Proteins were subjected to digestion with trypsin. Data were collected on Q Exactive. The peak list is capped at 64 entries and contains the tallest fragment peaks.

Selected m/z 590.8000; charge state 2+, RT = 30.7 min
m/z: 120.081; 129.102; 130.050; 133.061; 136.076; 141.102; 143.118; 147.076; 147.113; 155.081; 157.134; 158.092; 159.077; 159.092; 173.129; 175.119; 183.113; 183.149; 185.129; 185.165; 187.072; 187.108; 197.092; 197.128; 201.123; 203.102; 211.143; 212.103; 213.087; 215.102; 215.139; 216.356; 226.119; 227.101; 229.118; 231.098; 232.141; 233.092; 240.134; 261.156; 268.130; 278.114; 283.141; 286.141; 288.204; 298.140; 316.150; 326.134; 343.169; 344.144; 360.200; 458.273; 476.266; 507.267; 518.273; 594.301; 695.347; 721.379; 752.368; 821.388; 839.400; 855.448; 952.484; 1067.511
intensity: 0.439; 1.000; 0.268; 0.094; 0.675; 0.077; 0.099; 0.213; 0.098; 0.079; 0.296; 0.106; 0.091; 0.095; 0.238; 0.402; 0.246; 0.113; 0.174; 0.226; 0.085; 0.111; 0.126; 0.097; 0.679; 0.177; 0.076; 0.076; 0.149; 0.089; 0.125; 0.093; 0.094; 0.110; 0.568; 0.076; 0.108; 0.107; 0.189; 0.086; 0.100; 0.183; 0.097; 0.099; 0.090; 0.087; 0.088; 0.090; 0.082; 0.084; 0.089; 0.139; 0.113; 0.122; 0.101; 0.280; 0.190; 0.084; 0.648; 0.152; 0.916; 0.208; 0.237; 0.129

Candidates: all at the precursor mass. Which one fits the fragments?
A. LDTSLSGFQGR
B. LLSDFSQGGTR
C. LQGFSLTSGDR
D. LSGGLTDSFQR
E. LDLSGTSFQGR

E (LDLSGTSFQGR). Count of matched b and y ions: 8 for A, 4 for B, 3 for C, 3 for D and 11 for E.

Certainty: 99%
Interpreted peaks: y1+ = 175.119; y2+ = 232.141; y3+ = 360.200; y4+ = 507.267; y5+ = 594.301; y6+ = 695.347; y7+ = 752.368; y8+ = 839.400; y9+ = 952.484; y10+ = 1067.511; b2+ = 229.118; y1-NH3+ = 158.092; y3-NH3+ = 343.169; a2+ = 201.123; GT internal = 159.077; DLS-H2O internal = 298.140; DLS internal = 316.150; immonium F = 120.081